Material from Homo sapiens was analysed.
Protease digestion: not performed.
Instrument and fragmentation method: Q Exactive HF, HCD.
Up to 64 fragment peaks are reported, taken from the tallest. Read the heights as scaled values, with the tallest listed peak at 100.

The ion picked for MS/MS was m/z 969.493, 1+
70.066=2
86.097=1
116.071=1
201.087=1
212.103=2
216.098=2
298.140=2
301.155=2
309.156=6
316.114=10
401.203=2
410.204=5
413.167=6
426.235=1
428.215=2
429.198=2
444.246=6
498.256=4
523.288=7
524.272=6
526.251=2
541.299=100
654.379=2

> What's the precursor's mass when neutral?
968.486 Da, which is the difference m/z − 1.00728 multiplied by 1.

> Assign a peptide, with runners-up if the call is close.
* AEDLPPNTL	confident, 99%

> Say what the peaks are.
y4 444.246
y5 541.299
y6 654.379
b2 201.087
b3 316.114
b4 429.198
b5 526.251
y4-H2O 426.235
y5-H2O 523.288
y5-NH3 524.272
a4 401.203
a5 498.256
int PN 212.103
int NT 216.098
int PPN 309.156
int PPNT 410.204
imm(P) 70.066
imm(L/I) 86.097